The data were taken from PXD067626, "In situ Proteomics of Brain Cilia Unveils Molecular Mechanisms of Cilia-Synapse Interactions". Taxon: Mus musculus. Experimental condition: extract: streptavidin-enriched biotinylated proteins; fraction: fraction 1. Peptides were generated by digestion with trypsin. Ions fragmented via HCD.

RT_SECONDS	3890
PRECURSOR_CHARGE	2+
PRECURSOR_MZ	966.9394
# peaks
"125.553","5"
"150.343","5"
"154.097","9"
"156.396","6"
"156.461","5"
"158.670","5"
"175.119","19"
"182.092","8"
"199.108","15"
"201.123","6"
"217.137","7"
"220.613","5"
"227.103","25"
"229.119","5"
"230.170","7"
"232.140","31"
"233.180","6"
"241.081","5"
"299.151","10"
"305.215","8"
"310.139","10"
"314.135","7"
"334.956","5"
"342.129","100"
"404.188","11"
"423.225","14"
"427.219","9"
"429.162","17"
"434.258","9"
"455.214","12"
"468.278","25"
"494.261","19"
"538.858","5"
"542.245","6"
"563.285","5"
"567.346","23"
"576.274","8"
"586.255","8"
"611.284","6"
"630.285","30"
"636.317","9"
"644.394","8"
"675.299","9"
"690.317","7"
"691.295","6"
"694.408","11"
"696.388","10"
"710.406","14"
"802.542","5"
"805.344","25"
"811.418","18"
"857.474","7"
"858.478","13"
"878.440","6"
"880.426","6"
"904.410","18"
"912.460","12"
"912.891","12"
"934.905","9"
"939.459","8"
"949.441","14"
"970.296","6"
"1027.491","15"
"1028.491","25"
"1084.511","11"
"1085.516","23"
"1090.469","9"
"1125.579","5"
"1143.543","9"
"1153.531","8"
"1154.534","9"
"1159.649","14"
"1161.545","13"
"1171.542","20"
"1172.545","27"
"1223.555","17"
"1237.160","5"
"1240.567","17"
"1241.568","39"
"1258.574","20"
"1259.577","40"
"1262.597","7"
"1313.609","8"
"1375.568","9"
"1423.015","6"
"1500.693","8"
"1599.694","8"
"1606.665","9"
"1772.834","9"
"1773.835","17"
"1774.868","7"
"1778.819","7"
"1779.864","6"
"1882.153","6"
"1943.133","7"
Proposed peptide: [TMTpro]-YVEDTDGSSPEDLMA
Confidence in the match: 0.99
Lower-ranked matches: none found
Chemical formula: C75[13C]7H126N16[15N]2O33S
Monoisotopic mass: 1931.8631 Da
Bond coverage: 10 of 14
Source protein: Reticulon-3 (Rtn3, Q9ES97)
Protein's organism: Mus musculus
Observed mass: 1931.864 Da
Termini: one end was not made by the enzyme
Peak annotations:
1172.545 b8 iso1
468.278 b1
567.346 b2
1258.574 b9
1171.542 b8
811.418 b4
1240.567 b9-H2O
1027.491 b6
912.460 b5
1084.511 b7
696.388 b3
675.299 y6
1143.543 a8
1154.534 b8-H2O iso1
1153.531 b8-H2O
305.215 cleaved tag
1599.694 b12